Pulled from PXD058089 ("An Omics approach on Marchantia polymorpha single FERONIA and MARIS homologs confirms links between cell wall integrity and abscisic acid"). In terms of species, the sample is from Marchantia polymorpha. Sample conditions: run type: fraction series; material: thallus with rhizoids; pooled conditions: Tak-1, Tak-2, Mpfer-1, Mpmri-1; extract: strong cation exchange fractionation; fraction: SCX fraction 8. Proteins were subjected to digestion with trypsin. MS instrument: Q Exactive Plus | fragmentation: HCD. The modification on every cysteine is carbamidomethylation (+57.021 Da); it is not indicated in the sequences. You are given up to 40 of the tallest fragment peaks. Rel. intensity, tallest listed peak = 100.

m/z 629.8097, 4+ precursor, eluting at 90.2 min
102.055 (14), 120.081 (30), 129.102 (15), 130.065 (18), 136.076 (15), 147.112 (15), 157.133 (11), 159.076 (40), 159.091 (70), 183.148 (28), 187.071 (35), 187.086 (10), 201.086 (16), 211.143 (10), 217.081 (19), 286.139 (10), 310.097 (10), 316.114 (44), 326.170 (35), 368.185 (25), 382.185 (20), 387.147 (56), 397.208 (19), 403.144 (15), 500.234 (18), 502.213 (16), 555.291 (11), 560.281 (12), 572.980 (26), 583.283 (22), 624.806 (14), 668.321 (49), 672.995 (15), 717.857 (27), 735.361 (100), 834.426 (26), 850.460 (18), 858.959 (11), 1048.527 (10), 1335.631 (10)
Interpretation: DAEAIPLDAWVSEADVVPLCKAM[Oxidation]
ID confidence: 80%
Competing matches: DAEAIPLDAWVSEADVVP[Oxidation]LCKAM (15%)
The site of the modification is ambiguous.
Source protein: Ferredoxin--nitrite reductase, chloroplastic (Mp_3g24720, A0AAF6B4F9)
Location: 332-354
Peaks accounted for, taking the likeliest candidate: 735.361 y6 | 159.091 immonium W | 387.147 b4 | 668.321 y12(2+) | 316.114 b3 | 159.076 a2 | 326.170 PLD internal | 187.071 b2 | 717.857 y13(2+) | 834.426 y7 | 368.185 y6(2+) | 397.208 PLDA internal | 217.081 SE internal | 500.234 b5 | 201.086 AE internal | 624.806 y11(2+) | 102.055 immonium E | 560.281 y10(2+) | 286.139 ADV internal | 1335.631 y12 | 1048.527 y9